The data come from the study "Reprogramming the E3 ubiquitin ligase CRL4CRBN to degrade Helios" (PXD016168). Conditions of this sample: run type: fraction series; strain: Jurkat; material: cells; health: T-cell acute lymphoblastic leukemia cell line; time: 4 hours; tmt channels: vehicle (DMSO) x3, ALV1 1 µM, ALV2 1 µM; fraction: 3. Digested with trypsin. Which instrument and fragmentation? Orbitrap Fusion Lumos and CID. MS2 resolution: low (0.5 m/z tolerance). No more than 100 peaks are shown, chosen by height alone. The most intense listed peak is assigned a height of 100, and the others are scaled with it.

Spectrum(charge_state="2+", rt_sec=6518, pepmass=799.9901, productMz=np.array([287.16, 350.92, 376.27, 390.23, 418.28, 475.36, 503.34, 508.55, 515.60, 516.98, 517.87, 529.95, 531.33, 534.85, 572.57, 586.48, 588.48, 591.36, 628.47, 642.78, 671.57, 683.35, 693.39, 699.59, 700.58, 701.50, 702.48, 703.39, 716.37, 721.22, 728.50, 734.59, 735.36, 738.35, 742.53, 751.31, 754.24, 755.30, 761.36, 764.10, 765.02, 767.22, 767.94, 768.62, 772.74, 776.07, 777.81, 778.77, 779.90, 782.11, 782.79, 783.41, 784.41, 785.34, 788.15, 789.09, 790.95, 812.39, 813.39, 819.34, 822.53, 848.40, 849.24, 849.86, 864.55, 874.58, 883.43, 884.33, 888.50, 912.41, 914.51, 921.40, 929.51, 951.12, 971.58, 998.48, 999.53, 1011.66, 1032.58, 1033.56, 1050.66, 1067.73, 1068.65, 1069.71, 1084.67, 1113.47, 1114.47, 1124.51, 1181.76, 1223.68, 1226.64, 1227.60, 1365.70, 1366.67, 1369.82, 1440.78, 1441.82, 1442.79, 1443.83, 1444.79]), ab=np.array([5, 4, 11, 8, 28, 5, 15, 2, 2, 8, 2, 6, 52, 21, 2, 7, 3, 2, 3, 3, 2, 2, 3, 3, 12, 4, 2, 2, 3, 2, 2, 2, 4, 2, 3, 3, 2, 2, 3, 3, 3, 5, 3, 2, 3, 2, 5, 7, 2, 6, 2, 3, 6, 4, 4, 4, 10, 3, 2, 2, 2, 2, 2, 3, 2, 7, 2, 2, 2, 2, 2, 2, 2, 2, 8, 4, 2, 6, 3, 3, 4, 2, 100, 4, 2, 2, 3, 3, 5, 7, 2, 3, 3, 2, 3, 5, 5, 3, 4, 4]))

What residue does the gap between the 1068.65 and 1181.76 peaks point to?
Gap 113.11: leucine or isoleucine (L/I), residue mass 113.08.

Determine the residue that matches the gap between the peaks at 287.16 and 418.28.
Gap of 131.12 observed, consistent with residue mass 131.04 for methionine (M).

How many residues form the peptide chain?
Its length is 11 residues.

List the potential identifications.
  [TMT6plex]-GMIPPGTQLVK[TMT6plex] (high, 99%)

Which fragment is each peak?
1068.65: y8, 531.33: b3, 418.28: b2, 534.85: y8²⁺, 503.34: a3, 376.27: y1, 790.95: prec-H2O²⁺, 390.23: a2, 971.58: y7, 1223.68: b10, 874.58: y6, 1011.66: b8, 1181.76: y9, 287.16: b1, 475.36: y2, 1069.71: y8 isotope, 1050.66: y8-H2O, 588.48: y3, 628.47: b4

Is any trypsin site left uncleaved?
Count: 0.

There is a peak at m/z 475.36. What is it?
The peak at m/z 475.36 is y2: the last 2 residues (VK), charge 1+.